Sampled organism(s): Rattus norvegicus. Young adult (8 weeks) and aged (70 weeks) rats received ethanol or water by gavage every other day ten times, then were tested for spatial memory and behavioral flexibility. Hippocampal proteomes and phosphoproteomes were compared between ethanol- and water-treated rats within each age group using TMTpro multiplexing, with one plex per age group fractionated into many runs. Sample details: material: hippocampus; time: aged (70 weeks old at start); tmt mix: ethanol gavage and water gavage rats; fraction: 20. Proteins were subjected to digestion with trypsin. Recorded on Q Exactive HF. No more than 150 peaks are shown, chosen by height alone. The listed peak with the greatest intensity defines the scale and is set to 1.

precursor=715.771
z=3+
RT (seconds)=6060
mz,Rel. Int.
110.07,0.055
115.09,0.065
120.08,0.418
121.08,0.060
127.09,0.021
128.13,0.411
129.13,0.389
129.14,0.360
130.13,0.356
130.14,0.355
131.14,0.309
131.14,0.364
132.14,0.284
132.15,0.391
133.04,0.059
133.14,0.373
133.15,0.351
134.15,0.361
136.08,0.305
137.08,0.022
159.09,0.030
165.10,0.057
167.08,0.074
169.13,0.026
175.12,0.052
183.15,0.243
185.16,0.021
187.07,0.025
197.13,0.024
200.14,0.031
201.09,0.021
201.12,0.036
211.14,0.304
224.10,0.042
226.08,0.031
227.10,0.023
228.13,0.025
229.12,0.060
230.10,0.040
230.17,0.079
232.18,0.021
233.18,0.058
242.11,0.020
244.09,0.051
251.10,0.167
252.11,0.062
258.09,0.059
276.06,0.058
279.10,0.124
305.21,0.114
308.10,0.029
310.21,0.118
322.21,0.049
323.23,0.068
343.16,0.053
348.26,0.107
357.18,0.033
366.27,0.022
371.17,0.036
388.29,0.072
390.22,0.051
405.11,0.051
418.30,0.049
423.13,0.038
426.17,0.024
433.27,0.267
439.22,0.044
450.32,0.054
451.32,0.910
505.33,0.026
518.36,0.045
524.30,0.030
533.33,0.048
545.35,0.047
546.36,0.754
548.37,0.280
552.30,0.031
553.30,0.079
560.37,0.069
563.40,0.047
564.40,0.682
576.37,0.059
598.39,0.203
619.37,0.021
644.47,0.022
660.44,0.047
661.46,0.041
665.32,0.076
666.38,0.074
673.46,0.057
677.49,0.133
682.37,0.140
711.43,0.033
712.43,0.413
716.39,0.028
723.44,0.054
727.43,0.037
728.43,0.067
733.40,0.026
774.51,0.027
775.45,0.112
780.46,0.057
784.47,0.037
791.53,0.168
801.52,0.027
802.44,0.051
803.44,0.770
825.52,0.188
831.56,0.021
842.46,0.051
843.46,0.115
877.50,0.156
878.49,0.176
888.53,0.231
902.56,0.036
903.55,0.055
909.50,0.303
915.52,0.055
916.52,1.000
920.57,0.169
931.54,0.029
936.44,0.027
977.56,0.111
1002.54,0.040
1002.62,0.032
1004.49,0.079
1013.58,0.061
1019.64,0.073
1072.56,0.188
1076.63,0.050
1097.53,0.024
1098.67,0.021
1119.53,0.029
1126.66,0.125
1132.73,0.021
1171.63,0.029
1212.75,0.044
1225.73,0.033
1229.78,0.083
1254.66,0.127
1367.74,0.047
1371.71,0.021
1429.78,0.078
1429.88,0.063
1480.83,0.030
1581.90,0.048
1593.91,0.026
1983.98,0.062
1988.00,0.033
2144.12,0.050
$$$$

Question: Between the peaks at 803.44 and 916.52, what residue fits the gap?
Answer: Difference 113.08, in line with leucine or isoleucine (L/I) (residue mass 113.08).

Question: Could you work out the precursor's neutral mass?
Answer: 2144.291 Da = 3 × (m/z − 1.00728).

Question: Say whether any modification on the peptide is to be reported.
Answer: Yes, it carries a TMTpro tag on the N-terminus, carbamidomethylation on C4 and a TMTpro tag on K13.

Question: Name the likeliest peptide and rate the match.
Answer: (+304.21)-QLPC(+57.02)IPLVENLLK(+304.21) (almost certain)

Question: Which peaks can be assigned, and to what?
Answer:
916.52  b5
451.32  y1
803.44  b4
546.36  b2
564.40  y2
128.13  reporter ion
132.15  reporter ion
129.13  reporter ion
133.14  reporter ion
131.14  reporter ion
134.15  reporter ion
129.14  reporter ion
130.13  reporter ion
130.14  reporter ion
133.15  reporter ion
131.14  reporter ion
211.14  internal LP
132.14  reporter ion
433.27  b1
183.15  internal LP-CO
888.53  a5
920.57  y5
791.53  y4
677.49  y3
1126.66  b7
310.21  internal PLV
305.21  cleaved tag
775.45  a4
1229.78  y8
553.30  internal PLVEN
666.38  internal PLVENL
1019.64  y6
1013.58  b6
229.12  internal VE
133.04  imm(C(cam))
258.09  internal PC(+57.02)
903.55  y5-NH3
343.16  internal VEN
244.09  internal EN
1581.90  b11
518.36  a2
1212.75  y8-NH3
230.10  internal PC(+57.02)-CO
201.12  internal VE-CO
902.56  y5-H2O
371.17  internal LPC(+57.02)
357.18  internal ENL
1225.73  b8
1002.62  y6-NH3
200.14  internal NL-CO
226.08  internal EN-H2O
774.51  y4-NH3
228.13  internal NL
1132.73  y7
1098.67  a7

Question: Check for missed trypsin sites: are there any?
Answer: It has none.